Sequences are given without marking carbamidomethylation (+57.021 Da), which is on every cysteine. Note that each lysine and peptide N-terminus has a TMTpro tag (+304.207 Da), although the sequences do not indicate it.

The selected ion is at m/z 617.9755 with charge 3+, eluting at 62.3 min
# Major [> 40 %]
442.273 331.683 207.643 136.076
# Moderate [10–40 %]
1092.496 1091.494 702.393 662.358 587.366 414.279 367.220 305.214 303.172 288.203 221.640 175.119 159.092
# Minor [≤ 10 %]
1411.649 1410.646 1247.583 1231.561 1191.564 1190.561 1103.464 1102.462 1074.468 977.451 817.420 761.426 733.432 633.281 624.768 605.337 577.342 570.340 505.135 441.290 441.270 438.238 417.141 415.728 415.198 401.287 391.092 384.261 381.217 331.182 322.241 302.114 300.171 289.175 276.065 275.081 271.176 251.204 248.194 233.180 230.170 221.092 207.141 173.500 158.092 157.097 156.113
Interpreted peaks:
175.119: y1 +R
288.203: y2 +L
401.287: y3 +L
587.366: y4 +W
702.393: y5 +D
817.420: y6 +D
977.451: y7 +C
1091.494: y8 +N
1190.561: y9 +V
1247.583: y10 +G
1410.646: y11 +Y
442.273: b1 +H
221.640: b1^2+
605.337: b2 +Y
303.172: b2^2+
662.358: b3 +G
331.683: b3^2+
761.426: b4 +V
381.217: b4^2+
438.238: b5^2+ +N
633.281: b8^2+ +CDD
158.092: y1-NH3
271.176: y2-NH3
384.261: y3-NH3
570.340: y4-NH3
1074.468: y8-NH3
624.768: b8-NH3^2+
414.279: a1
577.342: a2
733.432: a4
157.097: int(GV)
221.092: int(YG)
275.081: int(NC)
276.065: int(CD)
300.171: int(WL)
302.114: int(DW)
391.092: int(CDD)
415.198: int(DWL)
417.141: int(DDW)
505.135: int(NCDD)
136.076: imm. Y
159.092: imm. W
305.214: whole tag
1092.496: y8 iso1
1191.564: y9 iso1
Candidate peptides:
1. HYGVNCDDWLLR (confident)
Monoisotopic mass: 1850.9058 Da
Matched intensity: 82%
Source protein: Synaptojanin-1 (Synj1, Q62910)
Taxon: Rattus norvegicus
Measured neutral mass: 1850.905 Da
Order taken from the database: none

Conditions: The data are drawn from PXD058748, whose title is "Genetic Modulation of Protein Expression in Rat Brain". The sample was taken from Rattus norvegicus. The sample: material: whole brain. Enzyme: trypsin. Spectra were recorded on Orbitrap Fusion using HCD fragmentation.